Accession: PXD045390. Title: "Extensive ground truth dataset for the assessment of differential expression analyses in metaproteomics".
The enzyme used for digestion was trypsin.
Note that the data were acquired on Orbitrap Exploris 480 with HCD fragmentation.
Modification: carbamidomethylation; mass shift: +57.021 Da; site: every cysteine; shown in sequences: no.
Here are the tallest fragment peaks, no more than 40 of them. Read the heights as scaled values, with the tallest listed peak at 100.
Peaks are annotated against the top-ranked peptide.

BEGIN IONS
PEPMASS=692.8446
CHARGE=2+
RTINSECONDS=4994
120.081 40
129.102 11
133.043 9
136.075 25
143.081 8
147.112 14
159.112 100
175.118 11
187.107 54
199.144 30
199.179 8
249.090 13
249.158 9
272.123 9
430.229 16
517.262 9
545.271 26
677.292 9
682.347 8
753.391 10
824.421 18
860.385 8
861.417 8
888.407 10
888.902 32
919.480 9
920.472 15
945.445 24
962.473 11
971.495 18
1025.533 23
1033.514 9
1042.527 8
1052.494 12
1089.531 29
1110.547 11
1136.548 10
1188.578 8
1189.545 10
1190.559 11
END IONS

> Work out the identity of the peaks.
y(1) at 175.118, y(6) at 682.347, y(7) at 753.391, y(8) at 824.421, y(9) at 971.495, y(10) at 1042.527, b(2) at 143.081, b(3) at 272.123, imm F at 120.081

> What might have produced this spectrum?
{"AAEAAFAAFSATTR": "99%"}

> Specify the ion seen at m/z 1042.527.
The signal at m/z 1042.527 corresponds to y(10), namely the last 10 residues (AFAAFSATTR), charge 1+.

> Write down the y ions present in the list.
y1, y6, y7, y8, y9 and y10.